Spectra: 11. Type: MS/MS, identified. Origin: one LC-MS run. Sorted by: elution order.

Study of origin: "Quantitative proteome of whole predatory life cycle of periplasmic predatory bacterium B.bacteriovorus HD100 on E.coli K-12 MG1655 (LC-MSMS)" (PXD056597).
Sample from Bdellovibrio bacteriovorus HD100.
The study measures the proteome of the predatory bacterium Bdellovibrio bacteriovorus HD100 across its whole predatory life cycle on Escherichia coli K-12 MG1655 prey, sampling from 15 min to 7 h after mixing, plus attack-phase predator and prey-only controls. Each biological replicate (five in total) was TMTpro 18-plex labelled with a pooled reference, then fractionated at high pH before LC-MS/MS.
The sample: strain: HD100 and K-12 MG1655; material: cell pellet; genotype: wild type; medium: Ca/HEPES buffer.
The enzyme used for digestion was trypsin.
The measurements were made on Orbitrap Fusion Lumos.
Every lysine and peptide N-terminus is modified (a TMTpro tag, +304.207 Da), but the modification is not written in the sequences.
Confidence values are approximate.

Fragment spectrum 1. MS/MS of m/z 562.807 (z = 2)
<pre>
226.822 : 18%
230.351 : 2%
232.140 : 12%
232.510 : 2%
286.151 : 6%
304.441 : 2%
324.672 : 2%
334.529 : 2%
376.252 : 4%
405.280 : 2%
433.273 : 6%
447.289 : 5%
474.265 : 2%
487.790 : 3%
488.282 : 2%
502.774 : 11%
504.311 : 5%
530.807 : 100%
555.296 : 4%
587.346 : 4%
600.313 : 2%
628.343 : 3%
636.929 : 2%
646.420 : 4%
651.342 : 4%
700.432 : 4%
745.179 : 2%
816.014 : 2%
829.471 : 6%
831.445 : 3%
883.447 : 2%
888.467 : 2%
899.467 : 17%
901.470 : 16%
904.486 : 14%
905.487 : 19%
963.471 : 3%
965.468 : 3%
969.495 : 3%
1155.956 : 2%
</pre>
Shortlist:
1. QAM(ox)IEGR, good, 90%
Fragment matches:
- y2, 232.140
- a1, 405.280
- b1, 433.273
- y4, 474.265
- b2, 504.311
- p-CH4SO^2, 530.807
- b3-CH4SO, 587.346
- y6-CH4SO, 628.343
- b3, 651.342
- b4-CH4SO, 700.432
- b5-CH4SO, 829.471

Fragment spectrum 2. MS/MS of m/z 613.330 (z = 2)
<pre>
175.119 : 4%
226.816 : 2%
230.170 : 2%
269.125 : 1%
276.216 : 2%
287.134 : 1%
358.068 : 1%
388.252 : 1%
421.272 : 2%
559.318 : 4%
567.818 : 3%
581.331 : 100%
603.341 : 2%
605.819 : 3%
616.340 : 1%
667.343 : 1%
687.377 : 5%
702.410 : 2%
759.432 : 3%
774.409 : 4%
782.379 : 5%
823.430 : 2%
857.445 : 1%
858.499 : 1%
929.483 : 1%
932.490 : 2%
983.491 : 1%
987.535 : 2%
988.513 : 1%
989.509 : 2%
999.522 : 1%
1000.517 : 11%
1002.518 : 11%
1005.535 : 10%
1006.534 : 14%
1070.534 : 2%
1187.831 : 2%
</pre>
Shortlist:
1. M(ox)SAGVGVER, good, 90%
Fragment matches:
- y1, 175.119
- y2-NH3, 287.134
- y5, 559.318
- p-CH4SO^2, 581.331
- b4-CH4SO, 603.341
- y6, 616.340
- b4, 667.343
- y7, 687.377
- b5-CH4SO, 702.410
- b6-CH4SO, 759.432
- y8, 774.409
- b6, 823.430
- b7-CH4SO, 858.499
- b8-CH4SO, 987.535

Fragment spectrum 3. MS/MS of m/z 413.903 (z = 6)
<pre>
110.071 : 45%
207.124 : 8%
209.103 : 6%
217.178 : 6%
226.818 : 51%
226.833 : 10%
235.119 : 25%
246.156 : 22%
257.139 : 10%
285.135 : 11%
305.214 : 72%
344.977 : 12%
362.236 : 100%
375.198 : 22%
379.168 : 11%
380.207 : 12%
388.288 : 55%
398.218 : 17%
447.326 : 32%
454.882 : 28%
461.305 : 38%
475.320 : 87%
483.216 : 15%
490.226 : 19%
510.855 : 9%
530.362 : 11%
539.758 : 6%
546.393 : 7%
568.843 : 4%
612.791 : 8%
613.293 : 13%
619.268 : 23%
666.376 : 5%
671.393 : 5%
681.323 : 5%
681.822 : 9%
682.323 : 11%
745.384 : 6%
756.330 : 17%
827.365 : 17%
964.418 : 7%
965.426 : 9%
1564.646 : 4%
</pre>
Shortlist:
1. GIIKPHFLHAHEDEAR, firm, 99%
Fragment matches:
- immonium H, 110.071
- internal-PH-CO, 207.124
- internal-HA, 209.103
- internal-PH, 235.119
- y2, 246.156
- internal-HF-CO, 257.139
- internal-HF, 285.135
- whole tag, 305.214
- b1, 362.236
- y3, 375.198
- internal-HFL, 398.218
- a2, 447.326
- b2, 475.320
- y4, 490.226
- b4^2, 510.855
- internal-KP, 530.362
- internal-IK, 546.393
- y10^2, 612.791
- y5, 619.268
- y11^2, 681.323
- y6, 756.330
- y7, 827.365
- y8, 964.418

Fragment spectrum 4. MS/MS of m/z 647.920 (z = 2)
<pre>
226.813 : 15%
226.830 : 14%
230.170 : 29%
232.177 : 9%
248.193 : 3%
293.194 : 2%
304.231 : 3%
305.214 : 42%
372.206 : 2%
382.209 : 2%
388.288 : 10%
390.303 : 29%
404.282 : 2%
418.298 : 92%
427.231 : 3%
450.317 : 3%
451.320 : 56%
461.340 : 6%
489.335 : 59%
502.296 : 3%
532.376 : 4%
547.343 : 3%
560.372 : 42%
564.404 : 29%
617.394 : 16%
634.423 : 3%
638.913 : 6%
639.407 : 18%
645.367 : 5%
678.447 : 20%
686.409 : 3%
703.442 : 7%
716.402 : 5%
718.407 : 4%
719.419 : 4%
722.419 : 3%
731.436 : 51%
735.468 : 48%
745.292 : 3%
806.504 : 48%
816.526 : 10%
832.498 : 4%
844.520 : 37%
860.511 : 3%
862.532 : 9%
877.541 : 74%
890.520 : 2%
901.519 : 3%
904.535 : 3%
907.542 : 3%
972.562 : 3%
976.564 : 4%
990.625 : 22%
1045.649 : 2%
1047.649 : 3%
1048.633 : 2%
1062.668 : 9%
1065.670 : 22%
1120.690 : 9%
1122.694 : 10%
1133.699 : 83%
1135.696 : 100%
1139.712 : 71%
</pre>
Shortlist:
1. LAAGNLK, firm, 99%
Fragment matches:
- whole tag, 305.214
- a1, 390.303
- b1, 418.298
- y1, 451.320
- a2, 461.340
- b2, 489.335
- a3, 532.376
- b3, 560.372
- y2, 564.404
- b4, 617.394
- p-H2O^2, 638.913
- p-NH3^2, 639.407
- y3, 678.447
- a5, 703.442
- b5, 731.436
- y4, 735.468
- y5, 806.504
- a6, 816.526
- b6, 844.520
- y6-NH3, 860.511
- y6, 877.541

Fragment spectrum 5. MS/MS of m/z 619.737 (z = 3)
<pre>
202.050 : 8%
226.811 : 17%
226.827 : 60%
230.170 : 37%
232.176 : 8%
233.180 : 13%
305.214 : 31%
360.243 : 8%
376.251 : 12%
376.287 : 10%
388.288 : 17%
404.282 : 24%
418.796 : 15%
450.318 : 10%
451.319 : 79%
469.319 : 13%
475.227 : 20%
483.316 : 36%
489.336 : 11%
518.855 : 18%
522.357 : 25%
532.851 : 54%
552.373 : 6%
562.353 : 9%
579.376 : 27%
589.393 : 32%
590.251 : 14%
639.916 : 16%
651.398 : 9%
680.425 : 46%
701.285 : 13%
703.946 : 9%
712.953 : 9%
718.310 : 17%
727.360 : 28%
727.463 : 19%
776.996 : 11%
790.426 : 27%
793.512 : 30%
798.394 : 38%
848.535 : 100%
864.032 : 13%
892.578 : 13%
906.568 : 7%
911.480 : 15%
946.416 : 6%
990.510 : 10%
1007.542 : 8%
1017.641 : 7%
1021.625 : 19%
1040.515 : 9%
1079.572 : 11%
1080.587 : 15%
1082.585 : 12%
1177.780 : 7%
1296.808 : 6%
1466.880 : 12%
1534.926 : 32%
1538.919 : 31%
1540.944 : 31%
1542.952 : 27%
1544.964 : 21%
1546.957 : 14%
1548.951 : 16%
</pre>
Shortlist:
1. VKEVLTQK, firm, 99%
Fragment matches:
- whole tag, 305.214
- a1, 376.287
- b1, 404.282
- b2^2, 418.796
- y1, 451.319
- b3^2, 483.316
- b4^2, 532.851
- y2-NH3, 562.353
- y2, 579.376
- b5^2, 589.393
- b6^2, 639.916
- y3, 680.425
- b7^2, 703.946
- y7^2, 727.463
- y4, 793.512
- y5, 892.578
- y6, 1021.625
- b5, 1177.780

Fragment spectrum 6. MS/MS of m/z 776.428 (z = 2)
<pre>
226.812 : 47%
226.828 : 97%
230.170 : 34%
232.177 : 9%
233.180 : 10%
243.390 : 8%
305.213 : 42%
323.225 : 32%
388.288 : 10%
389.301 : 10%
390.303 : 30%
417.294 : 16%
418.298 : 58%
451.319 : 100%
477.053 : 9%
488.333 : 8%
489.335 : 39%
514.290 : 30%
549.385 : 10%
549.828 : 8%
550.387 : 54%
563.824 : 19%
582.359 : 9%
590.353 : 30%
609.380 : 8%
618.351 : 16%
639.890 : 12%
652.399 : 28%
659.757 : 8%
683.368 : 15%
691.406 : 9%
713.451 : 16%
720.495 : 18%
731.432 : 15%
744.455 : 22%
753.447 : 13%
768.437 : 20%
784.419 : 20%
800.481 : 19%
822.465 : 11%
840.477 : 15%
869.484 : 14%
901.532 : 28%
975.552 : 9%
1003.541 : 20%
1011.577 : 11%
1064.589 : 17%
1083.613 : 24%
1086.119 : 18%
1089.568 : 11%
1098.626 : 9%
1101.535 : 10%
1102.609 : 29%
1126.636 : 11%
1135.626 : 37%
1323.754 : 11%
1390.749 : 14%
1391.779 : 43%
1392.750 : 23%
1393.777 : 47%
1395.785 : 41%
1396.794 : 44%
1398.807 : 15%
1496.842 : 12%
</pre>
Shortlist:
1. SAGYTWMK, good, 90%
Fragment matches:
- whole tag, 305.213
- y1, 451.319
- y2, 582.359
- b4, 683.368
- y3, 768.437
- b5, 784.419
- y4, 869.484
- y6, 1089.568
- b7, 1101.535
Likely co-fragmented peptide: IAYTSYVK, 2+, precursor 776.96. Ions: b2 489.335, y2 550.387, b3 652.399, y3 713.451, b4 753.447, y4 800.481, b5 840.477, y5 901.532, b6 1003.541, y6 1064.589, b7 1102.609, y7 1135.626

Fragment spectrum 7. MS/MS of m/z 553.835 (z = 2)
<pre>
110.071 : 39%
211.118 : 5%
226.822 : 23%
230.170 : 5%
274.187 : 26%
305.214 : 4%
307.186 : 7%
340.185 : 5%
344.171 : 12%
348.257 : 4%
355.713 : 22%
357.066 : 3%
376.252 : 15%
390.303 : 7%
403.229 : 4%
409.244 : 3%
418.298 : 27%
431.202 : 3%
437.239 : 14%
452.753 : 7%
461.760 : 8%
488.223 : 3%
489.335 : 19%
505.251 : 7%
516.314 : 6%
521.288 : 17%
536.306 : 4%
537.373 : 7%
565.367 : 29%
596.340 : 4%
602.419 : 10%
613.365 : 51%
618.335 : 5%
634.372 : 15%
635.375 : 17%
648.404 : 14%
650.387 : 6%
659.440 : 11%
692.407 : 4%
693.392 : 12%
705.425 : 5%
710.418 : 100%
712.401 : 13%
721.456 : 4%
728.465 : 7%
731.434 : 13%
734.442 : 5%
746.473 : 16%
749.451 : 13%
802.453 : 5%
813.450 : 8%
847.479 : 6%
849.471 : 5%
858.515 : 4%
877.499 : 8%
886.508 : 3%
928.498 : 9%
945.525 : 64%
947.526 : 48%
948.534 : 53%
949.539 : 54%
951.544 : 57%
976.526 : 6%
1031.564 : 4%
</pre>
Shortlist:
1. ALIGSWR, good, 90%
Fragment matches:
- whole tag, 305.214
- y2-NH3, 344.171
- a1, 348.257
- b1, 376.252
- y3-NH3, 431.202
- y4-NH3, 488.223
- b2, 489.335
- y4, 505.251
- b3, 602.419
- y5, 618.335
- b4, 659.440
- b5-H2O, 728.465
- b5, 746.473
Likely co-fragmented peptide: LFM(ox)THPPLEVR, 3+, precursor 553.98. Ions: y2 274.187, y3 403.229, y4 516.314, b2 565.367, y5 613.365, y6 710.418, b3 712.401, b4 813.450, y7 847.479

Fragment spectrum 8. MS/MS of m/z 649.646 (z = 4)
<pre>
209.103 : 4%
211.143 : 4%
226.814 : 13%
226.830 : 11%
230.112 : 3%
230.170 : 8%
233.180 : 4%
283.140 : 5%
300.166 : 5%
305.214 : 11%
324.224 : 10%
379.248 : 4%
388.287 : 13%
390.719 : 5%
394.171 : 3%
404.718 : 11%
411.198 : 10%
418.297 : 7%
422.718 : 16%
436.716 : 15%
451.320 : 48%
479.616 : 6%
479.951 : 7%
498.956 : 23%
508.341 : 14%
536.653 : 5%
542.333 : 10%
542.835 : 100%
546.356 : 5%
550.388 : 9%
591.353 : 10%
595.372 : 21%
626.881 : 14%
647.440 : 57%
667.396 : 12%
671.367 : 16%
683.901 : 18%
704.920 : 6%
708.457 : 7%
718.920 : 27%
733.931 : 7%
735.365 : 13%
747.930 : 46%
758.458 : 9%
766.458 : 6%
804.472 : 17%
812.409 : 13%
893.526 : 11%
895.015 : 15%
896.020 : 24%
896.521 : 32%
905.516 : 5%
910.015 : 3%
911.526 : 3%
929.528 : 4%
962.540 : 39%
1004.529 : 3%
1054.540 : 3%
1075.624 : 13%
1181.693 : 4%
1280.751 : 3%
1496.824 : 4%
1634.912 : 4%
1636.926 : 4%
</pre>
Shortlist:
1. LQSEQNKPLLQLSGK, firm, 99%
Fragment matches:
- whole tag, 305.214
- b1, 418.297
- y1, 451.320
- y2, 508.341
- b2, 546.356
- y3, 595.372
- y4, 708.457
- b7^2, 718.920
- b6, 1004.529

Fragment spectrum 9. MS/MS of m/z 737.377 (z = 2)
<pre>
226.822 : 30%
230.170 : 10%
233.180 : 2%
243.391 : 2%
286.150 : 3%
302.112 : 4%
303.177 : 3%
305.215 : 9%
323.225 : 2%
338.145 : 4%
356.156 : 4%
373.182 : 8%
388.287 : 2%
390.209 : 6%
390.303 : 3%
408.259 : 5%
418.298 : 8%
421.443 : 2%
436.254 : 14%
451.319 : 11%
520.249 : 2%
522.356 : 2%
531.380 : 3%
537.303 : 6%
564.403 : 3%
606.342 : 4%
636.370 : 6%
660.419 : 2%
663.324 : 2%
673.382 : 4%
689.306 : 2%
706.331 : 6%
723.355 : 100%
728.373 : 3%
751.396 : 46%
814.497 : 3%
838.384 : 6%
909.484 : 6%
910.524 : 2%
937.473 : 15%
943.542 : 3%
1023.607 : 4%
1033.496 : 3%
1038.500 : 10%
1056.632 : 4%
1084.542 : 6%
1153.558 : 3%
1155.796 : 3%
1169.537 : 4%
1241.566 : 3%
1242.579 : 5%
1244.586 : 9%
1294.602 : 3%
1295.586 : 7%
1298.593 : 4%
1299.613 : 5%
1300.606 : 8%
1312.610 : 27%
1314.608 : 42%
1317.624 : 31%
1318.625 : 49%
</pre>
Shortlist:
1. MTVDWFSQR, firm, 99%
Fragment matches:
- y2-NH3, 286.150
- internal-DW, 302.112
- y2, 303.177
- whole tag, 305.215
- y3-NH3, 373.182
- y3, 390.209
- a1, 408.259
- b1, 436.254
- y4-NH3, 520.249
- b2, 537.303
- b3, 636.370
- y5-NH3, 706.331
- y5, 723.355
- p-H2O^2, 728.373
- b4, 751.396
- y6, 838.384
- a5, 909.484
- b5, 937.473
- y8, 1038.500
- b6, 1084.542
- b7-H2O, 1153.558

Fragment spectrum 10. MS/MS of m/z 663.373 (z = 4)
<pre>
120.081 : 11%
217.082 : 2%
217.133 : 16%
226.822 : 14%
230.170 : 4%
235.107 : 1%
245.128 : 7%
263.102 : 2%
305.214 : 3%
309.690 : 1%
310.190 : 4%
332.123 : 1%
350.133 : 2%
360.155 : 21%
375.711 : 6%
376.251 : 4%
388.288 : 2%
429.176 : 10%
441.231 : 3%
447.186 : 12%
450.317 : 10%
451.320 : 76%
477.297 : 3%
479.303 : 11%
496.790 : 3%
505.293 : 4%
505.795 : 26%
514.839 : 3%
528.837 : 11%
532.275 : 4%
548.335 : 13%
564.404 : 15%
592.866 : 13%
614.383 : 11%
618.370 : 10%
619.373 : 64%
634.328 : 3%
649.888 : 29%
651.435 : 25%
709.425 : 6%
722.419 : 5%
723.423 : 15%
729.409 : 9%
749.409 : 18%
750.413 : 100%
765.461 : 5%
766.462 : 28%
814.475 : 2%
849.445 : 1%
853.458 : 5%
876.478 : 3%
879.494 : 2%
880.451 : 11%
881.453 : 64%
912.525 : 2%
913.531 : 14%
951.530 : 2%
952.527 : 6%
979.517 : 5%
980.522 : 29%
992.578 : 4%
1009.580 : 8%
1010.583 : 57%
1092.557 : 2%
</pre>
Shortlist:
1. KGYVQNFISEFDYK, firm, 99%
Fragment matches:
- immonium F, 120.081
- whole tag, 305.214
- y1, 451.320
- b3^2, 479.303
- b4^2, 528.837
- b5^2, 592.866
- y2, 614.383
- b6^2, 649.888
- b7^2, 723.423
- y3, 729.409
- b9-H2O^2, 814.475
- y4, 876.478
- b10-NH3^2, 879.494
- b11-H2O^2, 952.527
- y6, 1092.557

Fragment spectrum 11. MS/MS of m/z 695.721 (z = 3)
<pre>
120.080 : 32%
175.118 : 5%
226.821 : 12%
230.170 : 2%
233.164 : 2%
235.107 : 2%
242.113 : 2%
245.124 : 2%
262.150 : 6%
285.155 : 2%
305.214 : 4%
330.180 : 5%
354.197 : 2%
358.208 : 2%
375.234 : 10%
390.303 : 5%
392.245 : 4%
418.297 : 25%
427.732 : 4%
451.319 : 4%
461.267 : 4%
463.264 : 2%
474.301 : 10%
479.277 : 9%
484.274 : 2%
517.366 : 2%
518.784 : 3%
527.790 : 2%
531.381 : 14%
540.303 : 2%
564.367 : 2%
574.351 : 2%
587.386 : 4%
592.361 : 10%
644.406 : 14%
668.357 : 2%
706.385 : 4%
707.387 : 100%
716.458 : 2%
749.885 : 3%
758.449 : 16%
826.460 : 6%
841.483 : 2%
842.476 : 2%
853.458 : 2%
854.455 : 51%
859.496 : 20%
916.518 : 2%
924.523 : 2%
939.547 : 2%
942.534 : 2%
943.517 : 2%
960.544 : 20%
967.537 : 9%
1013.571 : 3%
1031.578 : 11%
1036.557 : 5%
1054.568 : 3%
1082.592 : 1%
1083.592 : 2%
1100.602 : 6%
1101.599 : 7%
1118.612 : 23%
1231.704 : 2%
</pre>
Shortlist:
1. SSLDFLSATTNGLVLSR, firm, 99%
Fragment matches:
- immonium F, 120.080
- y1, 175.118
- y2-NH3, 245.124
- y2, 262.150
- internal-NGL, 285.155
- whole tag, 305.214
- y3-NH3, 358.208
- y3, 375.234
- b1, 392.245
- b2-H2O, 461.267
- y4, 474.301
- b2, 479.277
- a3, 564.367
- b3-H2O, 574.351
- y5, 587.386
- b3, 592.361
- y6, 644.406
- b4, 707.387
- y7, 758.449
- a5, 826.460
- y8-H2O, 841.483
- y8-NH3, 842.476
- b5, 854.455
- y8, 859.496
- a6, 939.547
- y9-H2O, 942.534
- y9-NH3, 943.517
- y9, 960.544
- b6, 967.537
- y10-H2O, 1013.571
- y10, 1031.578
- b7-H2O, 1036.557
- b7, 1054.568
- y11-H2O, 1100.602
- y11-H2O M+1, 1101.599
- y11, 1118.612
- y12, 1231.704